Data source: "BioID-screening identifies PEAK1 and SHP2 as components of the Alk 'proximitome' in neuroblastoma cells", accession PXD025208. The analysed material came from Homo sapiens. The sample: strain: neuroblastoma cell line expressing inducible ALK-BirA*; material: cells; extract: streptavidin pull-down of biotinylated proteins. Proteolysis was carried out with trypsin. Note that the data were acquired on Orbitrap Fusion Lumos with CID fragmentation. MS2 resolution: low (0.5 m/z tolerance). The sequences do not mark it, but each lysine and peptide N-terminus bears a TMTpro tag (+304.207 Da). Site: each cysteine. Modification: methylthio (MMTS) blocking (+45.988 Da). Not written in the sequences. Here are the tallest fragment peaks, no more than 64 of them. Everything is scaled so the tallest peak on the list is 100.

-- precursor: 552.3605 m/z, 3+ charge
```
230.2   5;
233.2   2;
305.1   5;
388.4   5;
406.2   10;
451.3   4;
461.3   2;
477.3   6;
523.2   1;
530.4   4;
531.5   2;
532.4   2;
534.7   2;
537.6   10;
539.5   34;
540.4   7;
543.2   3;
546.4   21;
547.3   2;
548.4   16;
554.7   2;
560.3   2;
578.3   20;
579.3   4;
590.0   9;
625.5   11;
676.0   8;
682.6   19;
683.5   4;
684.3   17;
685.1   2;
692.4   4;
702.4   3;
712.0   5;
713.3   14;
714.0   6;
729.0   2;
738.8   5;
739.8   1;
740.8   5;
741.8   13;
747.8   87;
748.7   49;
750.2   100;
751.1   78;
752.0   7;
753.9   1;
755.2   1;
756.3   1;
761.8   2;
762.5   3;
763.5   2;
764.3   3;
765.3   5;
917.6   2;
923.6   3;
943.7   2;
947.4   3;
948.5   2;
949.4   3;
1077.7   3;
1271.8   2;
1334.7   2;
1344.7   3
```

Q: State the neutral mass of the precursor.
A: It comes to 1654.060 Da, via (m/z − 1.00728) × 3.

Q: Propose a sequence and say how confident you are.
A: TATPKPK - 99%

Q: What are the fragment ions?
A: 406.2: b1, 451.3: y1, 477.3: b2, 539.5: y4++, 546.4: prec-H2O+++, 548.4: y2, 554.7: b5++, 578.3: b3, 579.3: b3 isotope, 590.0: y5++, 625.5: y6++, 1077.7: y4

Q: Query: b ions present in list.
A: b1, b2, b3 and b5.

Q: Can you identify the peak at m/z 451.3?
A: m/z 451.3 represents y1, namely the last residue (K), charge 1+.